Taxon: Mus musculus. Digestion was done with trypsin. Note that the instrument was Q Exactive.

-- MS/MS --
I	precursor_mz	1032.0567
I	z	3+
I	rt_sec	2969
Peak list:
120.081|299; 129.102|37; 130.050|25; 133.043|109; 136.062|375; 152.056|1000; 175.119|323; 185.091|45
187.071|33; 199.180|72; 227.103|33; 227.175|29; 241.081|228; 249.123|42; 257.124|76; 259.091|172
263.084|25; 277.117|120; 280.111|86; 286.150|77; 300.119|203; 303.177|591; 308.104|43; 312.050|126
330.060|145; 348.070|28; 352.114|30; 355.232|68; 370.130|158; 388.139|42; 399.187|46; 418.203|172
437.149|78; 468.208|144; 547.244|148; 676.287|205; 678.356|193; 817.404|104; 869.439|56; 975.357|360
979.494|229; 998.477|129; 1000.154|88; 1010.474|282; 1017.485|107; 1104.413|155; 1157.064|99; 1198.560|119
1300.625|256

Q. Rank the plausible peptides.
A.
#1 LLQQQEEEEAC(+57.02)FEEEEDS(+79.97)DEEDQR (confidence 99%)

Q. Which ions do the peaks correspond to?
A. 120.081: imm. F, 133.043: imm. C(cam), 175.119: y1, 199.180: a2, 227.175: b2, 286.150: y2-17, 303.177: y2, 355.232: b3, 418.203: y3, 437.149: C(+57.02)FE internal, 547.244: y4, 676.287: y5, 869.439: b7, 975.357: y8-98, 998.477: b8, 1104.413: y9-98, 1198.560: b10

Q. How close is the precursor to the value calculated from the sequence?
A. theoretical_mz=1032.0591; error=-2.3 ppm.

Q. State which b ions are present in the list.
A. b2, b3, b7, b8 and b10.